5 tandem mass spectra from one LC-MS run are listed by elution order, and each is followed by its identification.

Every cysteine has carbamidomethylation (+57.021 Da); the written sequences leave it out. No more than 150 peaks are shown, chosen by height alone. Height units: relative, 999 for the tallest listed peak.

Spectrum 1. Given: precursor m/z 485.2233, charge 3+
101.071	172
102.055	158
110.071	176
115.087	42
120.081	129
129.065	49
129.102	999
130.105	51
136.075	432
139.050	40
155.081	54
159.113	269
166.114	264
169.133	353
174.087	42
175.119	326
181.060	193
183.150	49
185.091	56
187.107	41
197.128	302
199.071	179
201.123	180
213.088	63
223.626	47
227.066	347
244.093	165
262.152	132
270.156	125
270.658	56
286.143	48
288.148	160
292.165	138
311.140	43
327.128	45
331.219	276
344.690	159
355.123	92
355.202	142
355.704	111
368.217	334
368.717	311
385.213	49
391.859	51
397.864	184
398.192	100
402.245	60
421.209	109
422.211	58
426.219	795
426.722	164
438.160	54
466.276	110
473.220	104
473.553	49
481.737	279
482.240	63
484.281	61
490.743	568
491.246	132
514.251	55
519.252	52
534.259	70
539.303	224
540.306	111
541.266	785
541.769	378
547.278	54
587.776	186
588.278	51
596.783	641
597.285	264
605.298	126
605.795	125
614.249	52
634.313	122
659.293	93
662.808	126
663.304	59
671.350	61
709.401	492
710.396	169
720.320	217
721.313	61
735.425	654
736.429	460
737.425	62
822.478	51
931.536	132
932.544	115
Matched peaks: 175.119 y1, 331.219 y2, 166.114 y2++, 223.626 y3++, 288.148 y4++, 344.690 y5++, 426.219 y6++, 490.743 y7++, 541.266 y8++, 605.298 y9++, 662.808 y10++, 671.350 y5-NH3, 481.737 y7-H2O++, 596.783 y9-NH3++, 227.066 b2-H2O, 355.123 b3-H2O, 102.055 a1, 244.093 internal-DQ, 101.071 Q immonium, 136.075 Y immonium, 426.722 y6++ 13C, 482.240 y7-H2O++ 13C, 491.246 y7++ 13C, 541.769 y8++ 13C, 597.285 y9-NH3++ 13C, 605.795 y9++ 13C, 663.304 y10++ 13C
First choice: EDQTEYLEDRR
P(correct): 99%
Bond coverage: 10 of 10 | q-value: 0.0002 | Protein match: Heat shock protein 90 (BN1205_082150, A0A0F7V6Y1) | Taxon: Toxoplasma gondii
Probable co-eluting peptide: YKEVPVPVHVQR (3+, m/z 484.28): 292.165 b2, 402.245 y3, 421.209 b3, 539.303 y4, 735.425 y6

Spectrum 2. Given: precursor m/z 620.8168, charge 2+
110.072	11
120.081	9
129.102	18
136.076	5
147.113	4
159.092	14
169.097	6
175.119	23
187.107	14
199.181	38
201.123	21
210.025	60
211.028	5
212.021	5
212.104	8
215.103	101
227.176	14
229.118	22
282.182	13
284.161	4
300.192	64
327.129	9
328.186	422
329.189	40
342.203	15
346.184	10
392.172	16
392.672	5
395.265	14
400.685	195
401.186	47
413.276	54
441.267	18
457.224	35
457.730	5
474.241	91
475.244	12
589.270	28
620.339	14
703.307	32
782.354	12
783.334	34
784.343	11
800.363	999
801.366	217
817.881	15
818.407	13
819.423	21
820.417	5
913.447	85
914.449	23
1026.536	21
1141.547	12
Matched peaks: 175.119 y1, 346.184 y3, 474.241 y4, 589.270 y5, 703.307 y6, 800.363 y7, 400.685 y7++, 913.447 y8, 457.224 y8++, 1026.536 y9, 1141.547 y10, 215.103 b2, 328.186 b3, 441.267 b4, 782.354 y7-H2O, 783.334 y7-NH3, 392.172 y7-NH3++, 187.107 a2, 300.192 a3, 413.276 a4, 199.181 internal-II-CO, 201.123 internal-DI-CO, 212.104 internal-PN, 227.176 internal-II, 229.118 internal-DI, 327.129 internal-PND, 342.203 internal-DII, 329.189 b3 13C, 392.672 y7-NH3++ 13C, 401.186 y7++ 13C, 457.730 y8++ 13C, 475.244 y4 13C, 784.343 y7-NH3 13C, 801.366 y7 13C, 914.449 y8 13C
First choice: VDIIPNDQGNR
P(correct): 99%
Bond coverage: 9 of 10 | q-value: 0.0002 | Protein match: Chaperonin protein BiP (BN1205_095730, A0A0F7V8D8) | Taxon: Toxoplasma gondii

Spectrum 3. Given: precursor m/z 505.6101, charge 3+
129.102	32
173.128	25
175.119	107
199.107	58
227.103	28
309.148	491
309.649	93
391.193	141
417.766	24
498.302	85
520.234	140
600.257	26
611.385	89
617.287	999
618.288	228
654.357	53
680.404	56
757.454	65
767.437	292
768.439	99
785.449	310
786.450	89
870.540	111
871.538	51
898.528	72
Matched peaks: 175.119 y1, 391.193 y3, 520.234 y4, 617.287 y5, 309.148 y5++, 498.302 b4, 611.385 b5, 785.449 b7, 898.528 b8, 600.257 y5-NH3, 680.404 b6-H2O, 767.437 b7-H2O, 757.454 a7, 870.540 a8, 199.107 internal-PE-CO, 227.103 internal-PE, 309.649 y5++ 13C, 618.288 y5 13C, 768.439 b7-H2O 13C, 786.450 b7 13C, 871.538 a8 13C
First choice: IRDILSSLPESER
P(correct): 99%
Bond coverage: 7 of 12 | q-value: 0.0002

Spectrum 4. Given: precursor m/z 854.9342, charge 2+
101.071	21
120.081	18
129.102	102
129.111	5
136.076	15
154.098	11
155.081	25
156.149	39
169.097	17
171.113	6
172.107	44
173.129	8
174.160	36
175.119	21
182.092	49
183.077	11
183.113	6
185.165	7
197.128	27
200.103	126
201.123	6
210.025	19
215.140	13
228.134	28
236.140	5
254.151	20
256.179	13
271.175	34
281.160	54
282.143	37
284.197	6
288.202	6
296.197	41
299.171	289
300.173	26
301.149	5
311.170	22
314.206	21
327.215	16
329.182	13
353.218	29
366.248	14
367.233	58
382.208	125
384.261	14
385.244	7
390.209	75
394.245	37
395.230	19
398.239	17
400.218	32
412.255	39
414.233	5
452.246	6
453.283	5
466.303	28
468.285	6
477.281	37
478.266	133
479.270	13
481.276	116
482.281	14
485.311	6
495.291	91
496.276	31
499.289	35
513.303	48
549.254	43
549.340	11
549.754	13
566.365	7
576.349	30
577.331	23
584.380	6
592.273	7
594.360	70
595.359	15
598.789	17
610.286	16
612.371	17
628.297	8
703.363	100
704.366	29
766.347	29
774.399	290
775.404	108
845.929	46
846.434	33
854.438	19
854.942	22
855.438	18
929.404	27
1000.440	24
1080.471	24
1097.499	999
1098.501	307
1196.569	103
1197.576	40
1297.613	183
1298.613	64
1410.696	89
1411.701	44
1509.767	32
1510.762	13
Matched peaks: 175.119 y1, 390.209 y3, 766.347 y6, 929.404 y7, 1000.440 y8, 1097.499 y9, 549.254 y9++, 1196.569 y10, 598.789 y10++, 1297.613 y11, 1410.696 y12, 1509.767 y13, 200.103 b2, 299.171 b3, 412.255 b4, 513.303 b5, 612.371 b6, 1080.471 y9-NH3, 182.092 b2-H2O, 183.077 b2-NH3, 281.160 b3-H2O, 282.143 b3-NH3, 394.245 b4-H2O, 395.230 b4-NH3, 495.291 b5-H2O, 496.276 b5-NH3, 594.360 b6-H2O, 101.071 a1, 172.107 a2, 271.175 a3, 384.261 a4, 485.311 a5, 845.929 prec-H2O++, 169.097 internal-PA, 171.113 internal-AV, 173.129 internal-TV-CO, 183.113 internal-TV-H2O, 197.128 internal-VP, 201.123 internal-TV, 215.140 internal-IT, 284.197 internal-AVI, 296.197 internal-VIT-H2O, 314.206 internal-VIT, 385.244 internal-AVIT, 120.081 F immonium, 136.076 Y immonium, 300.173 b3 13C, 549.754 y9++ 13C, 595.359 b6-H2O 13C, 846.434 prec-H2O++ 13C, 1098.501 y9 13C, 1197.576 y10 13C, 1298.613 y11 13C, 1411.701 y12 13C, 1510.762 y13 13C
First choice: QAVITVPAYFNDSQR
P(correct): 99%
Bond coverage: 10 of 14 | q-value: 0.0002 | Protein match: Heat shock protein (BN1205_000570, B6KHU4) | Taxon: Toxoplasma gondii

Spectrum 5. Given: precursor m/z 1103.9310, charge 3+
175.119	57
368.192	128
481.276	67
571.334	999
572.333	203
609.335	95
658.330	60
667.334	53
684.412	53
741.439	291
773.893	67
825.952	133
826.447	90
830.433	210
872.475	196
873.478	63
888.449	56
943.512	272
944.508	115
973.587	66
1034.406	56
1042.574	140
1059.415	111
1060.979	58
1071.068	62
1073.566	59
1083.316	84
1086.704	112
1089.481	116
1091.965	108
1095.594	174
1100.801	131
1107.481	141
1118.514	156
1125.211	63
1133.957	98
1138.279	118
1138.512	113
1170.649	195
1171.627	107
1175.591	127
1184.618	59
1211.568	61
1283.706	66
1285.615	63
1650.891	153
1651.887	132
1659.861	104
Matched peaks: 175.119 y1, 571.334 y4, 684.412 y5, 741.439 y6, 872.475 y7, 943.512 y8, 1042.574 y9, 1170.649 y10, 1283.706 y11, 1650.891 y15, 825.952 y15++, 1175.591 b11, 667.334 b13++, 773.893 b15++, 1659.861 b16, 830.433 b16++, 658.330 b13-H2O++, 368.192 internal-PAAQ, 481.276 internal-PAAQL, 609.335 internal-PAAQLQ, 572.333 y4 13C, 826.447 y15++ 13C, 873.478 y7 13C, 944.508 y8 13C, 1651.887 y15 13C
First choice: LQVEHPVSEGVTGVNLPAAQLQVAMGIPLWR
P(correct): 90%
Bond coverage: 13 of 30 | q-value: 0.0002

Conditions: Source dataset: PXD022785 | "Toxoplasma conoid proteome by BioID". Species sampled: Toxoplasma gondii RH. Enzymatic digestion was performed using trypsin. The instrument used was Q Exactive.